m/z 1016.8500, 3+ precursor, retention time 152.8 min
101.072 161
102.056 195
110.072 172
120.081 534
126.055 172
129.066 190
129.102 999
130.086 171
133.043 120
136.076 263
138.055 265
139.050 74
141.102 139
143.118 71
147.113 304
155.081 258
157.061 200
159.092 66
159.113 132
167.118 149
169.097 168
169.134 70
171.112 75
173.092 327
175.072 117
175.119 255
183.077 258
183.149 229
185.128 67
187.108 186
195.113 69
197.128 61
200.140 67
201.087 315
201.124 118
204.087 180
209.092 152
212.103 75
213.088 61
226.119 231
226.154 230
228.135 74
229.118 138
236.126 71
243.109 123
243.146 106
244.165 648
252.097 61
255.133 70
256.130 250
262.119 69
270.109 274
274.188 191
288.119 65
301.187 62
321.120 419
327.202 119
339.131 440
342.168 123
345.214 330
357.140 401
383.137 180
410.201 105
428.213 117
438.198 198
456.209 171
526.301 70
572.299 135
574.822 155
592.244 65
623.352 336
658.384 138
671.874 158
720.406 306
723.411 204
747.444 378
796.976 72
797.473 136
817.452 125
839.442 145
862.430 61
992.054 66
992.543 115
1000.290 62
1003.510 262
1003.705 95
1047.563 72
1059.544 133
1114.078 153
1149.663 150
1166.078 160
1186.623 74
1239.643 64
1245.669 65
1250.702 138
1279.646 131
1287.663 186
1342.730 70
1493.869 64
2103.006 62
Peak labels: 147.113 is y1, 244.165 is y2, 345.214 is y3, 658.384 is y6, 1493.869 is y13, 747.444 is y13^2+, 796.976 is y14^2+, 992.054 is y17^2+, 1186.623 is y20^2+, 1287.663 is y22^2+, 201.087 is b2, 288.119 is b3, 129.102 is y1-H2O, 130.086 is y1-NH3, 226.154 is y2-H2O, 327.202 is y3-H2O, 1047.563 is y18-NH3^2+, 183.077 is b2-H2O, 270.109 is b3-H2O, 357.140 is b4-H2O, 456.209 is b5-H2O, 102.056 is a1, 173.092 is a2, 428.213 is int EIAN, 723.411 is int PNRIIE, 101.072 is Imm-Q, 120.081 is Imm-F, 797.473 is y14^2+ iso1
Top candidate: EASSVSDFNQNFEVPNRIIEIANKTPK picked at isotope +1 [85%]
Protein's organism: Homo sapiens
Observed mass: 3047.528 Da (M+1 peak)

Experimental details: The origin of the sample is Homo sapiens. Conditions of this sample: material: peripheral blood mononuclear cells; treatment: untreated control; extract: nuclear proteins; method: Q Exactive LC-MS/MS. Cleaved with trypsin. The experiment used HCD for fragmentation.